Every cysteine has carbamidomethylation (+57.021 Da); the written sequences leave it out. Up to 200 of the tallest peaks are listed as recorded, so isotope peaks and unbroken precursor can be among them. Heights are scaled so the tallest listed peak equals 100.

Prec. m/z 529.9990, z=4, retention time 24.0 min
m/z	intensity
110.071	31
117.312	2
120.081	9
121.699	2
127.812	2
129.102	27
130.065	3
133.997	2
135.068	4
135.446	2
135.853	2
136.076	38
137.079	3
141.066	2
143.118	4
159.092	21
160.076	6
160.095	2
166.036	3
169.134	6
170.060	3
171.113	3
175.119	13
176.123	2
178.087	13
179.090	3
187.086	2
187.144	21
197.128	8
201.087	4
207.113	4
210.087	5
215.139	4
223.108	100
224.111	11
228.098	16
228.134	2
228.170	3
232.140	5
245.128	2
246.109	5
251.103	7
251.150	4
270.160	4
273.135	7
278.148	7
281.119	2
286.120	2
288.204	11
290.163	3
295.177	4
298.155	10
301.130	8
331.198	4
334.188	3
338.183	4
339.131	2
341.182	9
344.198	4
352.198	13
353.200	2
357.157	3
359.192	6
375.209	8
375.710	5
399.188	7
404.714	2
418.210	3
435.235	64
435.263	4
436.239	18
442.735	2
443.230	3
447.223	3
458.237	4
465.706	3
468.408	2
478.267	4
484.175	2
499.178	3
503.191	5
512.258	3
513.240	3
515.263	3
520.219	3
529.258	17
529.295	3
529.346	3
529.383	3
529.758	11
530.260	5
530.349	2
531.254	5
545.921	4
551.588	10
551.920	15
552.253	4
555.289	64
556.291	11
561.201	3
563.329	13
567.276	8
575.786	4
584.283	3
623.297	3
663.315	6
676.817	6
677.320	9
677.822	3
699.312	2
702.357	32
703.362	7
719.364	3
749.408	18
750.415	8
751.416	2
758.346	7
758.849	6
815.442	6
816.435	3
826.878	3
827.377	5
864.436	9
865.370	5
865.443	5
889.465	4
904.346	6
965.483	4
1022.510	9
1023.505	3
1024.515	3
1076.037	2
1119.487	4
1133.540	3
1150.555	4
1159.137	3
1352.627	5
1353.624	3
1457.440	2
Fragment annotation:
y1+ +R 175.119
y2+ +Y 338.183
y3+ +P 435.235
y4+ +K 563.329
y5+ +W 749.408
y5++ 375.209
y6+ +D 864.436
y7+ +T 965.483
y8+ +G 1022.510
y9+ +Q 1150.555
y9++ 575.786
y11+ +SD 1352.627
y11++ 676.817
y12++ +Y 758.346
y13++ +H 826.878
y13+++ 551.588
y16+++ +YTI 677.320
b2+ +SY 251.103
y3-NH3+ 418.210
y9-NH3+ 1133.540
y9-NH3++ 567.276
b4-H2O+ 447.223
b5-H2O+ 584.283
a2+ 223.108
internal TI-CO 187.144
internal TI-H2O 197.128
internal TI 215.139
internal IH 251.150
internal HY-CO 273.135
internal HY 301.130
internal TIH-H2O 334.188
internal TIH 352.198
internal HYSD 503.191
internal YTIH 515.263
internal TDWK 531.254
immonium H 110.071
immonium Y 136.076
immonium W 159.092
immonium Y M+1 137.079
immonium W M+1 160.095
y1+ M+1 176.123
a2+ M+1 224.111
internal TIH M+1 353.200
y5++ M+1 375.710
y3+ M+1 436.239
y13+++ M+1 551.920
y13+++ M+2 552.253
y5+ M+1 750.415
y5+ M+2 751.416
y12++ M+1 758.849
y13++ M+1 827.377
y6+ M+1 865.443
y8+ M+1 1023.505
y8+ M+2 1024.515
y11+ M+1 1353.624
Proposed sequence: SYTIHYSDQGTDWKPYR [near certain]
Mods: none
Theoretical neutral mass: 2115.9650 Da
Error: +0.9 ppm
Intensity explained: 55%
Backbone bonds with an ion: 14 of 16
Stretches of unproven order: T3-I4, S7-D8

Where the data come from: The peptides result from digestion with trypsin. The measurements were made on Q Exactive.